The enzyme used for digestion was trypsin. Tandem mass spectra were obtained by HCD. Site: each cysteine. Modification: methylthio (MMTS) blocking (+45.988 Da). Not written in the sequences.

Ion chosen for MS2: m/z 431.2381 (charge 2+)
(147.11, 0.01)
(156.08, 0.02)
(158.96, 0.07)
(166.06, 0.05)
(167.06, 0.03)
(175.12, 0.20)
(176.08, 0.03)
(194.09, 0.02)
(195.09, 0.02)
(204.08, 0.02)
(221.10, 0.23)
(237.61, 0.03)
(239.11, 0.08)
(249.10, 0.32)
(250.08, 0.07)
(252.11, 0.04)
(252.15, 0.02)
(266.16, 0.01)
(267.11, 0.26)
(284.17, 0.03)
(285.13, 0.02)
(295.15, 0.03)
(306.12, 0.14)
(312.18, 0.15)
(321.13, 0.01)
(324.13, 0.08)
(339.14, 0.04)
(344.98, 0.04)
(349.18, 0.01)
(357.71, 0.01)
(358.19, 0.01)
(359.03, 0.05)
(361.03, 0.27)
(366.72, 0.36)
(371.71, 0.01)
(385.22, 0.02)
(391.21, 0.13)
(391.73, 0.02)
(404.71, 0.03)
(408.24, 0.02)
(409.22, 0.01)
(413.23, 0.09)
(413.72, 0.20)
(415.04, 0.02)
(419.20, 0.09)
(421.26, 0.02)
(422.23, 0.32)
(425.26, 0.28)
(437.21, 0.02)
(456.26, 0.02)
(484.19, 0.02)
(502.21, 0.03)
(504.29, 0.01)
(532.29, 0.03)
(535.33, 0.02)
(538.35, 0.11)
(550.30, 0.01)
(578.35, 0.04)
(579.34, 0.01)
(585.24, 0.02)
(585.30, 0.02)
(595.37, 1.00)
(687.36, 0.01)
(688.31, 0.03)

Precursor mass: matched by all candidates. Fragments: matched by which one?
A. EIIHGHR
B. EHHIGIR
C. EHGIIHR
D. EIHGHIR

EHGIIHR (C).

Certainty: 0.99
Annotated peaks: y(1) (175.12), internal HG (195.09), a(2) (239.11), b(2)-H2O (249.10), b(2) (267.11), y(2)-NH3 (295.15), b(3)-H2O (306.12), y(2) (312.18), b(3) (324.13), y(6)(2+) (366.72), y(3)-NH3 (408.24), a(4) (409.22), b(4)-H2O (419.20), internal HGII (421.26), precursor-H2O(2+) (422.23), y(3) (425.26), b(4) (437.21), b(5)-H2O (532.29), y(4) (538.35), b(5) (550.30), y(5) (595.37), b(6) (687.36)